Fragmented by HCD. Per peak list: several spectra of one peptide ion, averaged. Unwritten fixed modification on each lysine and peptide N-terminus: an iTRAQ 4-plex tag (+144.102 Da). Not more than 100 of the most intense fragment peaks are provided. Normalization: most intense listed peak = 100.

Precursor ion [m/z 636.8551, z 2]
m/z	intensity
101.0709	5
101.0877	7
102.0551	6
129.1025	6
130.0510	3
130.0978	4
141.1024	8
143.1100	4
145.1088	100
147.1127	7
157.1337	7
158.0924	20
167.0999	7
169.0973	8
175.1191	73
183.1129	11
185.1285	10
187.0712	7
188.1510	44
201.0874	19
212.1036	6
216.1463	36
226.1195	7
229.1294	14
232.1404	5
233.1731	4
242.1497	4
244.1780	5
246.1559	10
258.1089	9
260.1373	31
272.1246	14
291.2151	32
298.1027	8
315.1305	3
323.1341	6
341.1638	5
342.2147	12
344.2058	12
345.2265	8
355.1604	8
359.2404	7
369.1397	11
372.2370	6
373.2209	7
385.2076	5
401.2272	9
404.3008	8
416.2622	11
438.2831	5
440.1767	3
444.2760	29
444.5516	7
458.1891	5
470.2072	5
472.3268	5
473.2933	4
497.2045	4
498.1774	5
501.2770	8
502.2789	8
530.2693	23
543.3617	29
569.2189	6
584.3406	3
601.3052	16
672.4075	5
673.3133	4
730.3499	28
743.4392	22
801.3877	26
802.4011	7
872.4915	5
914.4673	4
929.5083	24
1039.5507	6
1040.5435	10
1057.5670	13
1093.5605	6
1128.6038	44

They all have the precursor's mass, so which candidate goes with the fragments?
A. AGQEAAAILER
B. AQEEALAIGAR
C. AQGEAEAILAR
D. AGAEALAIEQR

Best fit: C

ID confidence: near certain, 99%
Labelled peaks: 175.12 -> y1; 246.16 -> y2; 359.24 -> y3; 472.33 -> y4; 543.36 -> y5; 672.41 -> y6; 743.44 -> y7; 872.49 -> y8; 929.51 -> y9; 1057.57 -> y10; 216.15 -> b1; 344.21 -> b2; 401.23 -> b3; 530.27 -> b4; 601.31 -> b5; 730.35 -> b6; 801.39 -> b7; 914.47 -> b8; 158.09 -> y1-NH3; 229.13 -> y2-NH3; 342.21 -> y3-NH3; 1039.55 -> y10-H2O; 1040.54 -> y10-NH3; 188.15 -> a1; 502.28 -> a4; 157.13 -> int AI-CO; 185.13 -> int AI; 187.07 -> int GE; 201.09 -> int EA; 258.11 -> int GEA; 272.12 -> int AEA; 315.13 -> int QGE; 385.21 -> int AEAI; 101.07 -> imm. Q; 102.06 -> imm. E; 145.11 -> whole tag; 802.40 -> b7 13C